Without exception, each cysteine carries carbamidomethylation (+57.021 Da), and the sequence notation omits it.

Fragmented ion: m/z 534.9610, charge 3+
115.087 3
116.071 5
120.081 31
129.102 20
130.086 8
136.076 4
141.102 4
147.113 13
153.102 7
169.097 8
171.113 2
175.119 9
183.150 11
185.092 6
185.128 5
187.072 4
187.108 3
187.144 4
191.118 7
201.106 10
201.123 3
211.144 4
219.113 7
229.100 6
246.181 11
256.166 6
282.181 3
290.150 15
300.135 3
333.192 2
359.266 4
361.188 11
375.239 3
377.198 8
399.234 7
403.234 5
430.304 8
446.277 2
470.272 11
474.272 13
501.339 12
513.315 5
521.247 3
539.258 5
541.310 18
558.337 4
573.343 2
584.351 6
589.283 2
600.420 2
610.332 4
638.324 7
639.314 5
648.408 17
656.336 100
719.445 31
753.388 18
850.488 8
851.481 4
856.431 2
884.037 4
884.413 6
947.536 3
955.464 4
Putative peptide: RLEAADPMAFAALVK
Reliability: 99%
Modified residues: none; Formula: C72H119N19O20S; Calculated mass: 1601.8599 Da; Mass error: +0.8 ppm; Backbone bonds with an ion: 12 of 14; Precursor neutral mass: 1601.861 Da; Residues whose order the peaks leave open: R1-E3
Peak annotations: 656.336 = b6; 120.081 = immonium F; 719.445 = y7; 129.102 = y1-H2O; 541.310 = b5; 753.388 = b7; 648.408 = y6; 290.150 = int AFA; 474.272 = y9 2+; 147.113 = y1; 501.339 = y5; 246.181 = y2; 361.188 = int AFAA; 470.272 = b4; 201.106 = int PM-CO; 377.198 = b7 2+; 850.488 = y8; 130.086 = y1-NH3; 430.304 = y4; 399.234 = b3; 219.113 = int AF; 638.324 = b6-H2O; 191.118 = b3-H2O 2+; 256.166 = int AAL; 229.100 = int PM; 403.234 = int FAAL; 513.315 = a5; 639.314 = b6-NH3; 185.128 = int AL; 955.464 = b9; 359.266 = y3; 187.072 = int AD; 947.536 = y9; 300.135 = int PMA; 589.283 = int PMAFAA

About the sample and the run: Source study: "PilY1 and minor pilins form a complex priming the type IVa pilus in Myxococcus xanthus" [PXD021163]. In terms of species, the sample is from Myxococcus xanthus DK 1622. Sample details: strain: DK1622 derivative. The protease used was trypsin. Instrument = Q Exactive.